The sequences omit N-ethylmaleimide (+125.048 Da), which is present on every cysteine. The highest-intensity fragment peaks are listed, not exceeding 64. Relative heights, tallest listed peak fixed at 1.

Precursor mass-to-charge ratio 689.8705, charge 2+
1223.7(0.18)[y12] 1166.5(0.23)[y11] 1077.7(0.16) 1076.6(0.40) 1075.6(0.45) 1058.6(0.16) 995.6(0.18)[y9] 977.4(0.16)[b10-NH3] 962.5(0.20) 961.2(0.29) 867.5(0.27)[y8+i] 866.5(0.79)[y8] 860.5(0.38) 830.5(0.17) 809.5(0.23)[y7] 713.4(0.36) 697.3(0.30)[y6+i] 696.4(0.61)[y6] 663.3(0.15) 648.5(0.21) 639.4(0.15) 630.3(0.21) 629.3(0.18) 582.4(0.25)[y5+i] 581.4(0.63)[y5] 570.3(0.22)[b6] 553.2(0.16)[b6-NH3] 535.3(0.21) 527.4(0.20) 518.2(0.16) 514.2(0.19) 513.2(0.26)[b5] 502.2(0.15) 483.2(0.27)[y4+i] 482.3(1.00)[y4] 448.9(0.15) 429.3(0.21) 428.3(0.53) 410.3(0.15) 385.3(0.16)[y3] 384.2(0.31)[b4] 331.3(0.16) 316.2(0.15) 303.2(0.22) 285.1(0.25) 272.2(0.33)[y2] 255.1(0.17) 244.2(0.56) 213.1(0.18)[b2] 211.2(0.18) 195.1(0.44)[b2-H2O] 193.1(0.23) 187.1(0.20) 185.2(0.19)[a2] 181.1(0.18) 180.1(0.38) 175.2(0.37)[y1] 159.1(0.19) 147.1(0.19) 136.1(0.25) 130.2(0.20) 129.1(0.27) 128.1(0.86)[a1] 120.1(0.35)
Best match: [+42.0106]-IGGNEGIDVPIPR
Match confidence: strong, 85%
Chemical formula: C60H99N17O20; Calculated monoisotopic mass: 1377.7252 Da; Precursor mass error: +0.9 ppm; Bonds covered: 11 of 12; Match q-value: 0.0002; Precursor neutral mass: 1377.726 Da; Residues the ladder does not order: G3-N4

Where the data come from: Organisms in this study: Homo sapiens and Mus musculus. Sample conditions: extract: in-gel tryptic digest. The peptides come from proteins digested with trypsin. Fragmentation by HCD; spectra measured on Orbitrap Fusion Lumos. Fragment m/z values are accurate only to about 0.5.